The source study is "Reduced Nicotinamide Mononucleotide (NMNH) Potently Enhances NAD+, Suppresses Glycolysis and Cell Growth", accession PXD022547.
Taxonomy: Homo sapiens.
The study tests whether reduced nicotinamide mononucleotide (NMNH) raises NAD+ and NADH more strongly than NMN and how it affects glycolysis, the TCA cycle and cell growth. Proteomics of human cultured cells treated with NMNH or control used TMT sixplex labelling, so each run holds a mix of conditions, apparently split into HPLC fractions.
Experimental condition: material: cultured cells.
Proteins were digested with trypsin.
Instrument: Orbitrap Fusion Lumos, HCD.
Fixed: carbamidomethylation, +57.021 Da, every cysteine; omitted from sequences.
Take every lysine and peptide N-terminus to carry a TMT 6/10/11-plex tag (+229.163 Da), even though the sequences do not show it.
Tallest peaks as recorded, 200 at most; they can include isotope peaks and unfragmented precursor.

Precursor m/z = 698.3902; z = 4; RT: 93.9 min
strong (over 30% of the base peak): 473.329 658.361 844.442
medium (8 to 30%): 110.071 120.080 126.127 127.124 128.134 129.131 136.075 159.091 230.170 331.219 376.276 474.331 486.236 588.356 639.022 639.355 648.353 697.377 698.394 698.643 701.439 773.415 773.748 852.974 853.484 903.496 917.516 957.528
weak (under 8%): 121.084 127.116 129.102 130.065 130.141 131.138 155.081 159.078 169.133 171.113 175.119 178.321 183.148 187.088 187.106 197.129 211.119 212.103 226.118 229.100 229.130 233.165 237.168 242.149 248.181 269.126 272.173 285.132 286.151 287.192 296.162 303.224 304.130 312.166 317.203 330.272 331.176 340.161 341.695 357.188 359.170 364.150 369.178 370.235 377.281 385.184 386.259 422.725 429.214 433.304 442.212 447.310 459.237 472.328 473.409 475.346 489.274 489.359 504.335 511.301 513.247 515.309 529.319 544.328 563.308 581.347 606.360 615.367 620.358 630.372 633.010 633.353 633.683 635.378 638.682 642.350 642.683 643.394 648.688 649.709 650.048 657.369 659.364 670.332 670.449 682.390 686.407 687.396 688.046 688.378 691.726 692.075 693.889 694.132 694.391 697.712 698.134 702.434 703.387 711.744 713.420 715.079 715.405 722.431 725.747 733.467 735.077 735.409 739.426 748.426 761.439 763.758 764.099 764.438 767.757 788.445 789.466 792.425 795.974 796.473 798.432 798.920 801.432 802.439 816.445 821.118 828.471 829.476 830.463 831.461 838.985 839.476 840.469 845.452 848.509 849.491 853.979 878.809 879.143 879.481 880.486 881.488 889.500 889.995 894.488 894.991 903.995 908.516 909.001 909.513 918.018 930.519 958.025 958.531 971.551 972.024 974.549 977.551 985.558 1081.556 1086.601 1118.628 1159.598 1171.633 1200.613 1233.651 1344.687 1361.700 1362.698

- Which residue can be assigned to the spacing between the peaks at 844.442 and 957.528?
  The gap is 113.086, which matches leucine or isoleucine (L/I), residue mass 113.084.

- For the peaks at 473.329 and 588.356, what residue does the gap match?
  That is a gap of 115.027, so it matches aspartate (D) (residue mass 115.027).

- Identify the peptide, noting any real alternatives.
  TPTEWIQDFKTHFLDPK
Certainty: firm
Runners-up: none found

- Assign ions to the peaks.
  imm. H 110.071
imm. F 120.080
imm. F M+1 121.084
tag reporter 126.127
tag reporter 127.124
tag reporter 128.134
tag reporter 129.131
tag reporter 130.141
tag reporter 131.138
imm. W 159.091
whole tag 230.170
y2++ 237.168
internal IQ 242.149
a1+ 303.224
b1+ 331.219
y1+ 376.276
y1+ M+1 377.281
internal EWI 429.214
y2+ 473.329
y2+ M+1 474.331
internal HFLD 513.247
b3+ 529.319
y3+ 588.356
internal DFK 620.358
b12+++ 648.353
b12+++ M+1 648.688
y12+++ 649.709
y12+++ M+1 650.048
b4+ 658.361
b4+ M+1 659.364
precursor-H2O++++ 693.889
precursor-NH3++++ 694.132
precursor++++ 698.394
precursor++++ M+1 698.643
y4+ 701.439
b14+++ 735.077
b14+++ M+1 735.409
b15+++ 773.415
b15+++ M+1 773.748
y9++ 795.974
y9++ M+1 796.473
a5+ 816.445
b5+ 844.442
b5+ M+1 845.452
y5+ 848.509
b10++ 852.974
y10++ 853.484
y10++ M+1 853.979
b11-H2O++ 894.488
b11-H2O++ M+1 894.991
b11++ 903.496
b11++ M+1 903.995
y11-H2O++ 908.516
y11-NH3++ 909.001
y11++ 917.516
y11++ M+1 918.018
b6+ 957.528
b6+ M+1 958.531
b12++ 972.024
b8+ 1200.613